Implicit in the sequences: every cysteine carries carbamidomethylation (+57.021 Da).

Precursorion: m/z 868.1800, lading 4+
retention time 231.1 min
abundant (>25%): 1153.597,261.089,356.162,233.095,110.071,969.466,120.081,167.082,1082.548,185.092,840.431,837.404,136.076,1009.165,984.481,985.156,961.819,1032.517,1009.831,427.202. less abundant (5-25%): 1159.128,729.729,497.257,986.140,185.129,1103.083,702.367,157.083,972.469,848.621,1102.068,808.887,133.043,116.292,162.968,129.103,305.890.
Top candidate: EMLAAACQMFLGKTEAEIAHIALETLEGHQR with an M+1 precursor - 55%; alternatively EMLAAACQ(+0.98)MFLGKTEAEIAHIALETLEGHQR - 30%
The extra dalton could be deamidation or an isotope peak.
Protein: Flotillin-1 (FLOT1, O75955); Organism: Homo sapiens; Observed mass: 3468.691 Da (M+1 peak)
Fragment annotation (best match): 1153.60 (y10); 261.09 (b2); 356.16 (b3-18); 233.10 (a2); 110.07 (imm. H); 969.47 (y8); 120.08 (imm. F); 1082.55 (y9); 840.43 (y7); 985.16 (y26^3); 1032.52 (y28^3); 427.20 (b4-18); 497.26 (y4); 185.13 (internal LA); 702.37 (y12^2); 1102.07 (y20^2); 133.04 (imm. C(cam))

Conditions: The sample was sourced from Homo sapiens. The sample: material: peripheral blood mononuclear cells; treatment: inflammatory stimulation plus dexamethasone; extract: nuclear proteins; method: Q Exactive LC-MS/MS. The protease here was trypsin. The data were collected using HCD fragmentation.